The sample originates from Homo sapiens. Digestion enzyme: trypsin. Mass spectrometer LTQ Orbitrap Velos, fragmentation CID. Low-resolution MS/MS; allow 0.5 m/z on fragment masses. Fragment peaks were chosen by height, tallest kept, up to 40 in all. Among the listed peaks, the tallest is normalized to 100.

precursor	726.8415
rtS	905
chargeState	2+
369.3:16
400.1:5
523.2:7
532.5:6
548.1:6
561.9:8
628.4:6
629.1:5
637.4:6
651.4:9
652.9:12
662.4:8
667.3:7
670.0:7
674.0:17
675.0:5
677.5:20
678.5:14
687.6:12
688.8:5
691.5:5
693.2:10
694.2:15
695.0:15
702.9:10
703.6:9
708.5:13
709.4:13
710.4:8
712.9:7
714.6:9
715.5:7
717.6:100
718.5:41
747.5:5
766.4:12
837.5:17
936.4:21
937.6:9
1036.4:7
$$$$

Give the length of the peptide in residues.
The peptide has 13 residues.

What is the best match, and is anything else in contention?
TNDSVVADKSC[Carbamidomethyl]EK 99%

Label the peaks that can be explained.
400.1 is b4-18 | 523.2 is y4 | 561.9 is y10(2+) | 651.4 is y5 | 717.6 is prec-18(2+) | 766.4 is y6 | 837.5 is y7 | 936.4 is y8 | 937.6 is y8 isotope

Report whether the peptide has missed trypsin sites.
1 skipped, after K9.

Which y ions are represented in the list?
y4, y5, y6, y7, y8 and y10.

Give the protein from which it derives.
Proteasome subunit beta type-10 (PSMB10, P40306), residues 60 to 72.